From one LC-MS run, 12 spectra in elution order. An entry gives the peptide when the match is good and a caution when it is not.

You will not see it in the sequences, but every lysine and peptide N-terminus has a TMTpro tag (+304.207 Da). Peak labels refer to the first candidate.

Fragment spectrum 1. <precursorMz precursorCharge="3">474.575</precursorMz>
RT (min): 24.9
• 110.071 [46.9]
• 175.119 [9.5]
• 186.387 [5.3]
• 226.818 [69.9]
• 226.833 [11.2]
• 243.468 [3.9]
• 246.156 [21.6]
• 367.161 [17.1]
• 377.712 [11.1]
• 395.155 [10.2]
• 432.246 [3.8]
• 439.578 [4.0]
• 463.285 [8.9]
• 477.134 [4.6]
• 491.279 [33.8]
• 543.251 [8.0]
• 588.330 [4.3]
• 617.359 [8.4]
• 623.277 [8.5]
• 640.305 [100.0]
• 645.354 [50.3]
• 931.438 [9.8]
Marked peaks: 175.119 = y(1), 246.156 = y(2), 543.251 = y(5), 640.305 = y(6), 931.438 = y(9), 491.279 = b(2), 588.330 = b(3), 645.354 = b(4), 623.277 = y(6)-NH3, 463.285 = a(2), 617.359 = a(4), 395.155 = internal PD[-18.0106]AE, 110.071 = Imm-H
Candidates: {"GEPGHPD[-18.0106]AEAR": "65%", "GEPGHPDAE[-18.0106]AR": "25%"}

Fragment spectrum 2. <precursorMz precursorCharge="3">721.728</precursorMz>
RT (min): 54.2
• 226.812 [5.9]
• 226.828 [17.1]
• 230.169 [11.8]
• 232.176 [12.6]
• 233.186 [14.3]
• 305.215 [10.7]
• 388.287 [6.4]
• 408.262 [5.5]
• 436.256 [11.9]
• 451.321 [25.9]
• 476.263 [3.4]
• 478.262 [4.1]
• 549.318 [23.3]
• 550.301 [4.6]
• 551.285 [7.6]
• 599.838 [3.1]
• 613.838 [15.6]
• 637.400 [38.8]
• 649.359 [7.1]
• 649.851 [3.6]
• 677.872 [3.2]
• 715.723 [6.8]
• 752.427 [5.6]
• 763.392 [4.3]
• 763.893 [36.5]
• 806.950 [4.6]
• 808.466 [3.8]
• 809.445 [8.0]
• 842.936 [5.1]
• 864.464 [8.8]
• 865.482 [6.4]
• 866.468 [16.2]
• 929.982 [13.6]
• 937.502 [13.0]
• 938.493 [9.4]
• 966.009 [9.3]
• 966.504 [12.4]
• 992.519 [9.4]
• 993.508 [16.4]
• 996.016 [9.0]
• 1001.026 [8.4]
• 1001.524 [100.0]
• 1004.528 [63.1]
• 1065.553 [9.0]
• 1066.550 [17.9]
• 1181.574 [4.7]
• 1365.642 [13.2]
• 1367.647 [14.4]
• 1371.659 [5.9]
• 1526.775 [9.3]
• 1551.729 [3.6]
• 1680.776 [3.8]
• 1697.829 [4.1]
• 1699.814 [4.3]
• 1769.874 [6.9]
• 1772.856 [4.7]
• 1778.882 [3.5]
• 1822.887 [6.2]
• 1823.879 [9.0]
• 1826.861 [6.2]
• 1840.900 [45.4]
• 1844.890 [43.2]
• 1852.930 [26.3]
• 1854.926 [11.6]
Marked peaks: 451.321 = y(1), 637.400 = y(2), 752.427 = y(3), 809.445 = y(4), 866.468 = y(5), 937.502 = y(6), 1066.550 = y(7), 1181.574 = y(8), 864.464 = y(10)^2, 436.256 = b(1), 550.301 = b(2), 549.318 = b(4)^2, 613.838 = b(5)^2, 649.359 = b(6)^2, 677.872 = b(7)^2, 1526.775 = b(9), 763.893 = b(9)^2, 408.262 = a(1), 715.723 = precursor-H2O^3, 305.215 = whole tag
Candidates: {"MNKDEAGGN[+0.9840]WK": "99%"}
PTMs: deamidation on N9 | Elemental formula: C76[13C]21H154N18[15N]6O28S | Theoretical neutral mass: 2162.1612 Da | Cleavages seen: 10 of 10 | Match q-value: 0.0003 | Residues the ladder does not order: none

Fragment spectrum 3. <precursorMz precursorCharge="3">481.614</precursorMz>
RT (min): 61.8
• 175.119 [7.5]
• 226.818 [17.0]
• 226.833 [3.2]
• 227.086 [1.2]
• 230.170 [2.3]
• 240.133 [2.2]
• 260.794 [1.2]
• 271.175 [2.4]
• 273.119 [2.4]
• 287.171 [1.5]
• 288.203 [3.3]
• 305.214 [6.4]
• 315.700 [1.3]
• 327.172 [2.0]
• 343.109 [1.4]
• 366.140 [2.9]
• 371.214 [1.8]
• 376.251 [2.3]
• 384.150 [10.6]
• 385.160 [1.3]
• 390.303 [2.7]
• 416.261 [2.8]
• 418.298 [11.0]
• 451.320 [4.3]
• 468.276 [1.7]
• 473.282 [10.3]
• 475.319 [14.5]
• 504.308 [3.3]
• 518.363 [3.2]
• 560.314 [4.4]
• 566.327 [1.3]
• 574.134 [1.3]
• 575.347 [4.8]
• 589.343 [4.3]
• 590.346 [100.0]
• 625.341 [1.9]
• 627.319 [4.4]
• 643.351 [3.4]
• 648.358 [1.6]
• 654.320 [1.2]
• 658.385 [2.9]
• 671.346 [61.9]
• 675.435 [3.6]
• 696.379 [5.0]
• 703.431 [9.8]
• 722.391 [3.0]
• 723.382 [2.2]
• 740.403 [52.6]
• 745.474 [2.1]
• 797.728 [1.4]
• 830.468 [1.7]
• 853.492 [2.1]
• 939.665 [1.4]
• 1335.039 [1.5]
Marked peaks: 175.119 = y(1), 288.203 = y(2), 416.261 = y(3), 473.282 = y(4), 560.314 = y(5), 643.351 = y(6), 740.403 = y(7), 853.492 = y(8), 418.298 = b(1), 475.319 = b(2), 590.346 = b(3), 703.431 = b(4), 271.175 = y(2)-NH3, 625.341 = y(6)-H2O, 722.391 = y(7)-H2O, 723.382 = y(7)-NH3, 390.303 = a(1), 675.435 = a(4), 273.119 = internal SGQ, 305.214 = whole tag
Candidates: {"LGDLPT[-18.0106]SGQIR": "90%"}
PTMs: dehydration on T6 | Elemental formula: C57[13C]7H108N16[15N]2O19 | Theoretical neutral mass: 1441.8214 Da | Cleavages seen: 10 of 10 | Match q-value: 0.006 | Residues the ladder does not order: none

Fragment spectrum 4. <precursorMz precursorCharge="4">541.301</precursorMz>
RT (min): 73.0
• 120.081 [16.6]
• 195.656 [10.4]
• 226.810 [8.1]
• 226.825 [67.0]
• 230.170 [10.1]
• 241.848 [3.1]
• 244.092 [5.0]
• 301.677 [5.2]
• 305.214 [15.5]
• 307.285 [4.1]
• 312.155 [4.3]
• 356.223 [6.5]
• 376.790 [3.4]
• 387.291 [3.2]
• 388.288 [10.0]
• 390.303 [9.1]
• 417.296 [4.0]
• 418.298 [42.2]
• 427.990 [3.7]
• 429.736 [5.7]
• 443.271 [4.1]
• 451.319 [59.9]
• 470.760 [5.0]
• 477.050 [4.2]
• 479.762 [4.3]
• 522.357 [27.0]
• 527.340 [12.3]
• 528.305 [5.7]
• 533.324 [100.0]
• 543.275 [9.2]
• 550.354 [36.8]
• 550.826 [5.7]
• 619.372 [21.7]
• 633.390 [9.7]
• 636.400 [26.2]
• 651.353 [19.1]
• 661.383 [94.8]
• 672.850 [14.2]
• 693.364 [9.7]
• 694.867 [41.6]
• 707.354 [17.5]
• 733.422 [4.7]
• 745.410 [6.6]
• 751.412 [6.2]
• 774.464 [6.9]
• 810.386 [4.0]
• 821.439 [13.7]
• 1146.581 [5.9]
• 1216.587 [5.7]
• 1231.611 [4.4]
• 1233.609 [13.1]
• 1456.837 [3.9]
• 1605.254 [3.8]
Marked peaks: 451.319 = y(1), 522.357 = y(2), 636.400 = y(3), 651.353 = y(9)^2, 694.867 = y(10)^2, 751.412 = y(11)^2, 418.298 = b(1), 533.324 = b(2), 661.383 = b(3), 774.464 = b(4), 619.372 = y(3)-NH3, 390.303 = a(1), 633.390 = a(3), 244.092 = internal DQ, 305.214 = whole tag
Candidates: {"IDQLSSDVQTLNAK, carrying a sodium ion in place of a proton (+21.982 Da) at an undetermined site": "90%"}

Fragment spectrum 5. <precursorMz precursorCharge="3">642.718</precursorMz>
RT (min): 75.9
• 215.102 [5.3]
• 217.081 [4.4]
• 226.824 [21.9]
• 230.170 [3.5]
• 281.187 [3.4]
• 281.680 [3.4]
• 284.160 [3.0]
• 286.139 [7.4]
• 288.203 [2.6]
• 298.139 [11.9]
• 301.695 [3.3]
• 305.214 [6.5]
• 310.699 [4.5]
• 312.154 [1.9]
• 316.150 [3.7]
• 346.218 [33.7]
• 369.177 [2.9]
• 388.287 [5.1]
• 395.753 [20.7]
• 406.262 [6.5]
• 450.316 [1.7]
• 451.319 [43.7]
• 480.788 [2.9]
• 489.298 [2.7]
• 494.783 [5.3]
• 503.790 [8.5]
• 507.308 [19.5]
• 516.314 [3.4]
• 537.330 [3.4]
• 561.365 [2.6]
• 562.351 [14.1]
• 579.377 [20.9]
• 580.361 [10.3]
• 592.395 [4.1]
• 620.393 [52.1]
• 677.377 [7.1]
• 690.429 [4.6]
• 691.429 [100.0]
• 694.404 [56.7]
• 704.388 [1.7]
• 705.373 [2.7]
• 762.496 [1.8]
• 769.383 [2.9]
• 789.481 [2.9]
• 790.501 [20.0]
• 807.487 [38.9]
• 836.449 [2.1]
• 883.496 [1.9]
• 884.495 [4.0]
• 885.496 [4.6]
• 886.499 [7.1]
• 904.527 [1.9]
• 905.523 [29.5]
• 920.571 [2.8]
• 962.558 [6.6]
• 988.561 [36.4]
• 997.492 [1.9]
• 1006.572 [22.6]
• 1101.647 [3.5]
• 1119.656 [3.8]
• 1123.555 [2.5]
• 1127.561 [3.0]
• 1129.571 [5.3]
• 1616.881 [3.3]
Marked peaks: 451.319 = y(1), 579.377 = y(2), 694.404 = y(3), 807.487 = y(4), 920.571 = y(5), 406.262 = b(1), 507.308 = b(2), 620.393 = b(3), 691.429 = b(4), 790.501 = b(5), 905.523 = b(6), 1006.572 = b(7), 1119.656 = b(8), 561.365 = y(2)-H2O, 562.351 = y(2)-NH3, 281.680 = y(2)-NH3^2, 677.377 = y(3)-NH3, 789.481 = y(4)-H2O, 489.298 = b(2)-H2O, 988.561 = b(7)-H2O, 1101.647 = b(8)-H2O, 592.395 = a(3), 215.102 = internal VD, 217.081 = internal DT, 286.139 = internal AVD, 298.139 = internal VDT-H2O, 316.150 = internal VDT, 305.214 = whole tag
Candidates: {"TTIAVDTIIN[+0.9840]QK": "95%"}
PTMs: deamidation on N10 | Elemental formula: C73[13C]14H150N16[15N]4O27 | Theoretical neutral mass: 1925.1330 Da | Cleavages seen: 11 of 11 | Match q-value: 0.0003 | Residues the ladder does not order: none

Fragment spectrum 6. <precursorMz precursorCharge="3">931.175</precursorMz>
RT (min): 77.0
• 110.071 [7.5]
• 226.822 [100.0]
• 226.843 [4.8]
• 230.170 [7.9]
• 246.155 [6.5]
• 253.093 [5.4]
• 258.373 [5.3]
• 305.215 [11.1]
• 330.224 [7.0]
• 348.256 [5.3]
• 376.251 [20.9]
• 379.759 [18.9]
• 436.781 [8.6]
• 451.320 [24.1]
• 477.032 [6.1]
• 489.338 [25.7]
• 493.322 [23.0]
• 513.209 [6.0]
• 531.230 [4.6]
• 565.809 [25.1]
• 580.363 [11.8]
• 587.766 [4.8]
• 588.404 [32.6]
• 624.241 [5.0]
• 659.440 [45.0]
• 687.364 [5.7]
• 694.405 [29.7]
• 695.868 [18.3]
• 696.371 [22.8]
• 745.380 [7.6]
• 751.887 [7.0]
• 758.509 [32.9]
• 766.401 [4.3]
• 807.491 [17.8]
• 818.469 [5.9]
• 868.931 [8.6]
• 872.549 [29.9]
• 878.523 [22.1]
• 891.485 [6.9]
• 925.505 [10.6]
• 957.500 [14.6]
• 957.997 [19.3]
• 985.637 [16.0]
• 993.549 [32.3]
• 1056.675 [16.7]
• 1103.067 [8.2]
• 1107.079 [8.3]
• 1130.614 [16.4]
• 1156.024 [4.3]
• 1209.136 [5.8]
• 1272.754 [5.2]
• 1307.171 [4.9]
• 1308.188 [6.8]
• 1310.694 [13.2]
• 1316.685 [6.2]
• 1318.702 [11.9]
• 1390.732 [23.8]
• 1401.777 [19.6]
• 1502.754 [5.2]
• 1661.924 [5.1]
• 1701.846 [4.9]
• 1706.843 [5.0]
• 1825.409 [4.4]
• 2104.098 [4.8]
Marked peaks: 451.320 = y(1), 580.363 = y(2), 694.405 = y(3), 807.491 = y(4), 878.523 = y(5), 993.549 = y(6), 1130.614 = y(7), 565.809 = y(7)^2, 1390.732 = y(9), 695.868 = y(9)^2, 376.251 = b(1), 489.338 = b(2), 588.404 = b(3), 659.440 = b(4), 758.509 = b(5), 872.549 = b(6), 985.637 = b(7), 1056.675 = b(8), 1272.754 = b(10), 1401.777 = b(11), 957.500 = b(15)^2, 1502.754 = y(10)-NH3, 348.256 = a(1), 925.505 = precursor-NH3^3, 253.093 = internal HN[+0.9840], 513.209 = internal PYHN[+0.9840], 110.071 = Imm-H, 305.215 = whole tag, 696.371 = y(9)^2 isotope, 957.997 = b(15)^2 isotope
Candidates: {"ALVAVNLASEEPYHN[+0.9840]ALNEK": "99%"}
PTMs: deamidation on N15 | Elemental formula: C112[13C]14H201N27[15N]4O39 | Theoretical neutral mass: 2790.5049 Da | Cleavages seen: 17 of 19 | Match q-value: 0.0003 | Residues the ladder does not order: S9-E10, P12-Y13

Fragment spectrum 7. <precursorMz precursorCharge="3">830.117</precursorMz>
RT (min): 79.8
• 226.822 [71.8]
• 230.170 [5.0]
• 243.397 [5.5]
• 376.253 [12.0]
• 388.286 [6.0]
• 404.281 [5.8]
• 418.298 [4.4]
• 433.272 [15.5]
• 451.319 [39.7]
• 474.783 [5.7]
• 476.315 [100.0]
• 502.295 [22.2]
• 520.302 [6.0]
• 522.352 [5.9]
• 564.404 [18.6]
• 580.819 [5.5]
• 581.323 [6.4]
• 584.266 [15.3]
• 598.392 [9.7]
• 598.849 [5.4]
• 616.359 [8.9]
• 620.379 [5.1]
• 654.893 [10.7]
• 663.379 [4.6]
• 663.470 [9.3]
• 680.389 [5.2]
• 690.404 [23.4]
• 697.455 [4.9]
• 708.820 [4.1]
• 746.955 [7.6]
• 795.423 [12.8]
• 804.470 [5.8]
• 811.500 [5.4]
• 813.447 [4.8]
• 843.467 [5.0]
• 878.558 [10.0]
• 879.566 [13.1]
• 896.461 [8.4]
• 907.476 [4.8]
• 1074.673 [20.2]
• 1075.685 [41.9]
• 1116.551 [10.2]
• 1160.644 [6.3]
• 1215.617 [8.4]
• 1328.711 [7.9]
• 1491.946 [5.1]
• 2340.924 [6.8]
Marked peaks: 451.319 = y(1), 598.392 = y(2), 697.455 = y(3), 811.500 = y(4), 474.783 = y(5)^2, 1160.644 = y(7), 580.819 = y(7)^2, 581.323 = b(2), 680.389 = b(3), 795.423 = b(4), 896.461 = b(5), 1116.551 = b(7), 1215.617 = b(8), 1328.711 = b(9), 663.379 = b(3)-NH3
Candidates: {"Q[+0.9840]FVDTYGVIPDHNVFK": "30%"}

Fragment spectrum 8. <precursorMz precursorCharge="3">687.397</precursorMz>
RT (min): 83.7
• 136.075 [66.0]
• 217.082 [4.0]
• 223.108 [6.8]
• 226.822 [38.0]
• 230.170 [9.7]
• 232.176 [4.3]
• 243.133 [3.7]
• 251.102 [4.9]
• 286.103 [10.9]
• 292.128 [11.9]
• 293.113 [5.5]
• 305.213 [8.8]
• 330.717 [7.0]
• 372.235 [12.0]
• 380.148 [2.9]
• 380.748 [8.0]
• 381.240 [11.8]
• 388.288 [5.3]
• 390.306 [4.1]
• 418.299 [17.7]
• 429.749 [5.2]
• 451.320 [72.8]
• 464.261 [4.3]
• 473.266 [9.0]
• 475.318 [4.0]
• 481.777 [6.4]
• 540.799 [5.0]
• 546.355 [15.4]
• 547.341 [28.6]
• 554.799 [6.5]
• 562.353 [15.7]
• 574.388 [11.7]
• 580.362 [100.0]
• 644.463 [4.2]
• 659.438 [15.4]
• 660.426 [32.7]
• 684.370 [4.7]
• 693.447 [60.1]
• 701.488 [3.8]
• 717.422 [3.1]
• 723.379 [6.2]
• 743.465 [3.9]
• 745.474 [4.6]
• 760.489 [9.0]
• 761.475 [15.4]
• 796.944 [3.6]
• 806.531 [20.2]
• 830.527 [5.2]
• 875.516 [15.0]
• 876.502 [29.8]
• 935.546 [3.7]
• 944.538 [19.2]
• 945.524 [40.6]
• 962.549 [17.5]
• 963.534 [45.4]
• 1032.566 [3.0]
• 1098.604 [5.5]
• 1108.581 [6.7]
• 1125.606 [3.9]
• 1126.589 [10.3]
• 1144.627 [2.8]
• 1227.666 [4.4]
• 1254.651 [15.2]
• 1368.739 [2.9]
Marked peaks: 451.320 = y(1), 580.362 = y(2), 693.447 = y(3), 806.531 = y(4), 418.299 = b(1), 547.341 = b(2), 660.426 = b(3), 761.475 = b(4), 876.502 = b(5), 963.534 = b(6), 1126.589 = b(7), 1254.651 = b(8), 562.353 = y(2)-H2O, 743.465 = b(4)-H2O, 945.524 = b(6)-H2O, 1108.581 = b(7)-H2O, 390.306 = a(1), 1098.604 = a(7), 217.082 = internal TD, 223.108 = internal SY-CO, 243.133 = internal Q[+0.9840]L, 251.102 = internal SY, 292.128 = internal YQ, 136.075 = Imm-Y, 305.213 = whole tag
Candidates: {"LQ[+0.9840]LTDSYQLLEK": "90%", "LQLTDSYQ[+0.9840]LLEK": "5%"}
PTMs: deamidation on Q2 | Elemental formula: C81[13C]14H156N16[15N]4O29 | Theoretical neutral mass: 2059.1698 Da | Cleavages seen: 11 of 11 | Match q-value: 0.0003 | Residues the ladder does not order: none

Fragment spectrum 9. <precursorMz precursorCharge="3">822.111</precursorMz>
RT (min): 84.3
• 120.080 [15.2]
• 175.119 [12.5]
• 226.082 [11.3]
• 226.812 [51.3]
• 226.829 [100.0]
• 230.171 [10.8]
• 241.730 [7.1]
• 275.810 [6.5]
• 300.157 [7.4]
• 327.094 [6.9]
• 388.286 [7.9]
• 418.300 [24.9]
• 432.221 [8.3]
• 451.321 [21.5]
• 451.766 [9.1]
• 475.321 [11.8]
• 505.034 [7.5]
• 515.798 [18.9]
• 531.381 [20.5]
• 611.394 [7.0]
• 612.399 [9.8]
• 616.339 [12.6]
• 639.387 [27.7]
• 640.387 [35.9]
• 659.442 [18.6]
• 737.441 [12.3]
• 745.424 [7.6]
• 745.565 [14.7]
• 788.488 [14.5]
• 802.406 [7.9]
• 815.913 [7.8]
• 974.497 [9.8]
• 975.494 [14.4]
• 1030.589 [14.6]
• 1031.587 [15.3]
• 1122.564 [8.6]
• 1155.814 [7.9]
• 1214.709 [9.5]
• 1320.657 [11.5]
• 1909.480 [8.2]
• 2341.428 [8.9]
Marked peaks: 175.119 = y(1), 432.221 = y(4), 616.339 = y(6), 802.406 = y(8), 974.497 = y(10), 1320.657 = y(13), 418.300 = b(1), 531.381 = b(2), 659.442 = b(3), 788.488 = b(4), 1030.589 = b(6), 1214.709 = b(8), 300.157 = internal DAL, 120.080 = Imm-F, 975.494 = y(10) isotope, 1031.587 = b(6) isotope
Candidates: {"LLQENQIAQFTAADALAADR as its M+1 isotope": "99%"}
PTMs: only the fixed ones | Elemental formula: C101[13C]7H176N28[15N]2O35 | Theoretical neutral mass: 2462.3090 Da | Cleavages seen: 12 of 19 | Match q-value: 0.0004 | Residues the ladder does not order: N5-Q6, Q9-F10, T11-A12, A13-D14, A15-L16, A17-D19

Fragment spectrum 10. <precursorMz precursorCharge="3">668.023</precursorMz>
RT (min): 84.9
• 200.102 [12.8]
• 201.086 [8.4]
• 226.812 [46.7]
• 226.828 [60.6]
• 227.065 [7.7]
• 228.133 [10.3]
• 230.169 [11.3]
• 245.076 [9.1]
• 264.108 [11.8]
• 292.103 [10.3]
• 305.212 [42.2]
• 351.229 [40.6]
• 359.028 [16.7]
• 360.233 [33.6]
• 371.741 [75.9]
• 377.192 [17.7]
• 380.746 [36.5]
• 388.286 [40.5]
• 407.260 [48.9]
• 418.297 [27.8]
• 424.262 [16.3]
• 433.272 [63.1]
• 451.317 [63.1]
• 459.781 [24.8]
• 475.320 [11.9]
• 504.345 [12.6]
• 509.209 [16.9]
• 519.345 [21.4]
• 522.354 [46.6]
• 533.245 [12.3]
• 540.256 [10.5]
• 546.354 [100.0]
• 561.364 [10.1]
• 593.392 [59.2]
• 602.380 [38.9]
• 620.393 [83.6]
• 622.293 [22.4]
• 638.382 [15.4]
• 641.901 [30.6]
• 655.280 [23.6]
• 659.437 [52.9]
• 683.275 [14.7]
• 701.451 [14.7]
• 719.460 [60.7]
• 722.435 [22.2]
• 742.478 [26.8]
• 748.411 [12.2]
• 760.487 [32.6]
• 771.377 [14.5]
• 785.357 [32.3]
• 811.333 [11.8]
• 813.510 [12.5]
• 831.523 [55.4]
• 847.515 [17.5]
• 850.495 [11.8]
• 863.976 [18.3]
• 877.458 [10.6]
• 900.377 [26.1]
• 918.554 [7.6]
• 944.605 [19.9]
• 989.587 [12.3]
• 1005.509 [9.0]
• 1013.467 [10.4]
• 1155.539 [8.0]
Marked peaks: 509.209 = y(5), 622.293 = y(6), 785.357 = y(7), 900.377 = y(8), 1013.467 = y(9), 1155.539 = y(11), 418.297 = b(1), 519.345 = b(2), 620.393 = b(3), 719.460 = b(4), 847.515 = b(5), 918.554 = b(6), 989.587 = b(7), 200.102 = y(2)-H2O, 201.086 = y(2)-NH3, 602.380 = b(3)-H2O, 701.451 = b(4)-H2O, 292.103 = internal N[-17.0265]GH, 305.212 = whole tag
Candidates: {"ITTVQAAIDYIN[-17.0265]GHQA": "60%", "ITTVQAAIDYINGHQ[-17.0265]A": "10%"}

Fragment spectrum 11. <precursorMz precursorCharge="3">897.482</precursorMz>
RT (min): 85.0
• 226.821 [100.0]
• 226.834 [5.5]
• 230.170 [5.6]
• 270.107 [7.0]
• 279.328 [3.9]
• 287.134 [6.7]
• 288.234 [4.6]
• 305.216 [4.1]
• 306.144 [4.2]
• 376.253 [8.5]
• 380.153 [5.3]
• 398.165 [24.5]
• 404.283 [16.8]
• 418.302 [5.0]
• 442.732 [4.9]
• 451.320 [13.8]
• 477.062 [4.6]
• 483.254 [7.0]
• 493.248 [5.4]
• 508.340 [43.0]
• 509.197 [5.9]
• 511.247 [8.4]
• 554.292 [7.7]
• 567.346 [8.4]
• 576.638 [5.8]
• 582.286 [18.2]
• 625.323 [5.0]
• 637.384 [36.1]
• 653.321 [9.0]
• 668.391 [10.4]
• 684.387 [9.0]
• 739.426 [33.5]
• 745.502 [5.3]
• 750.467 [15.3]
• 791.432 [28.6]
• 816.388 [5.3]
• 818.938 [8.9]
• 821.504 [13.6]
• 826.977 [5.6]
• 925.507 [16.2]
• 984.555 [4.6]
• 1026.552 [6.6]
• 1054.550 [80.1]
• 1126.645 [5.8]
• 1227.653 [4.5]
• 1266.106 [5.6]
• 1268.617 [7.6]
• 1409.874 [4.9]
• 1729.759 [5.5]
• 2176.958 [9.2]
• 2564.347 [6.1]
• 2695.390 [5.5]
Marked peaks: 451.320 = y(1), 508.340 = y(2), 637.384 = y(3), 750.467 = y(4), 821.504 = y(5), 984.555 = y(6), 1126.645 = y(8), 684.387 = y(10)^2, 818.938 = y(13)^2, 404.283 = b(1), 567.346 = b(2), 668.391 = b(3), 739.426 = b(4), 925.507 = b(5), 1054.550 = b(6), 1026.552 = a(6), 270.107 = internal PN[+0.9840]G, 306.144 = internal AAY, 398.165 = internal PN[+0.9840]GQ, 511.247 = internal PN[+0.9840]GQL, 582.286 = internal PN[+0.9840]GQLA, 305.216 = whole tag
Candidates: {"VYTAWEPN[+0.9840]GQLAAYAIEGK": "85%"}
PTMs: deamidation on N8 | Elemental formula: C112[13C]14H190N24[15N]4O36 | Theoretical neutral mass: 2689.4249 Da | Cleavages seen: 14 of 18 | Residues the ladder does not order: P7-G9, Q10-L11

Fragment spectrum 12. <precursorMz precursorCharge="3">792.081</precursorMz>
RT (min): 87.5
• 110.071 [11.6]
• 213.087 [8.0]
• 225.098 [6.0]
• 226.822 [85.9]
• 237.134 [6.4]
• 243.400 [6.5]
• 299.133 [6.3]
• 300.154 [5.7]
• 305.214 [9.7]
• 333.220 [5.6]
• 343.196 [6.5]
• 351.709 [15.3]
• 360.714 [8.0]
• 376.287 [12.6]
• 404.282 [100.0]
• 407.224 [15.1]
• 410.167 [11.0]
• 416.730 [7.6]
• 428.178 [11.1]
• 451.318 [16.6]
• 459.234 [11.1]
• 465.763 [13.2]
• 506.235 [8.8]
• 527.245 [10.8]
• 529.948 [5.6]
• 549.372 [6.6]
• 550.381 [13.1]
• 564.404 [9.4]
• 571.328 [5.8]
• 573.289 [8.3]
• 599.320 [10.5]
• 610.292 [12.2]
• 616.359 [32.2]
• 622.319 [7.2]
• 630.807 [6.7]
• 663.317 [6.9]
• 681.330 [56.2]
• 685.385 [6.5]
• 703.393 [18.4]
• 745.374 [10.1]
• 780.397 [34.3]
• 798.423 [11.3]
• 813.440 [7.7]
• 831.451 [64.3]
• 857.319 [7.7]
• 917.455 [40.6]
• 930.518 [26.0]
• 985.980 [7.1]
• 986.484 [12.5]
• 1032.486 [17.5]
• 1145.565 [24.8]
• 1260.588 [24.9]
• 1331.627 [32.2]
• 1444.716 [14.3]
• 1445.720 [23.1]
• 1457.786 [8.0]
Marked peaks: 610.292 = y(5), 681.330 = y(6), 780.397 = y(7), 917.455 = y(8), 459.234 = y(8)^2, 1032.486 = y(9), 1145.565 = y(10), 573.289 = y(10)^2, 1260.588 = y(11), 630.807 = y(11)^2, 1331.627 = y(12), 1444.716 = y(13), 985.980 = y(18)^2, 404.282 = b(1), 616.359 = b(3), 703.393 = b(4), 831.451 = b(5), 930.518 = b(6), 1457.786 = b(11), 506.235 = y(4)-NH3, 663.317 = y(6)-H2O, 685.385 = b(4)-H2O, 813.440 = b(5)-H2O, 376.287 = a(1), 213.087 = internal PD, 237.134 = internal HV, 300.154 = internal LAD, 428.178 = internal PDSQ, 527.245 = internal PDSQV, 110.071 = Imm-H, 305.214 = whole tag, 986.484 = y(18)^2 isotope, 1445.720 = y(13) isotope
Candidates: {"VPDSQVLADLDHVASW[+3.9949]ASR": "85%"}
PTMs: oxidation to kynurenine on W16 | Elemental formula: C97[13C]7H165N27[15N]2O34 | Theoretical neutral mass: 2373.2249 Da | Cleavages seen: 13 of 18 | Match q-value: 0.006 | Residues the ladder does not order: P2-D3, S15-R19

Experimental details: The digestion used trypsin. The instrument in this experiment was Orbitrap Fusion Lumos.